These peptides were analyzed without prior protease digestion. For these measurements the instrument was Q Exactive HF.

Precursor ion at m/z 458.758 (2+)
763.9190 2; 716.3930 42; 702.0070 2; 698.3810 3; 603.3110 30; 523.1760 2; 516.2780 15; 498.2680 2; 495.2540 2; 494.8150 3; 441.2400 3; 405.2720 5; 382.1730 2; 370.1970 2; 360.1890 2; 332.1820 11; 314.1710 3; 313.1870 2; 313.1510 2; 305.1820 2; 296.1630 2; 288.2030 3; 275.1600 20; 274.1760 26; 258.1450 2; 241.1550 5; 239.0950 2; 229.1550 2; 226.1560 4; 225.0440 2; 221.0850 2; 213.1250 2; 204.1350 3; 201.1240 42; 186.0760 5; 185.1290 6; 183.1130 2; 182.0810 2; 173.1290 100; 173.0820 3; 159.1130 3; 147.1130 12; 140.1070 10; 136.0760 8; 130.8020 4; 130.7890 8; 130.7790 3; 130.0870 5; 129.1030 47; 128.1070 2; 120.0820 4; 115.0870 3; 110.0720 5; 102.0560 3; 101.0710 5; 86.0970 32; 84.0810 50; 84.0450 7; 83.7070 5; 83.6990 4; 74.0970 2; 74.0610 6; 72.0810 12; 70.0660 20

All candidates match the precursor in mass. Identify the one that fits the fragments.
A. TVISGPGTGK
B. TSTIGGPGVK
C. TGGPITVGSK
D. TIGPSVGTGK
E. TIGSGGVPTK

Candidate A: TVISGPGTGK.

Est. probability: 99%
Matched peaks:
- 70.0660: immonium P
- 72.0810: immonium V
- 74.0610: a_1
- 84.0810: immonium K-NH3
- 86.0970: immonium L/I
- 129.1030: y_1-H2O
- 130.0870: y_1-NH3
- 147.1130: y_1
- 173.1290: a_2
- 183.1130: b_2-H2O
- 201.1240: b_2
- 204.1350: y_2
- 258.1450: int(ISG)
- 305.1820: y_3
- 313.1510: int(GPGT)
- 498.2680: y_6-H2O
- 516.2780: y_6
- 603.3110: y_7
- 698.3810: y_8-H2O
- 716.3930: y_8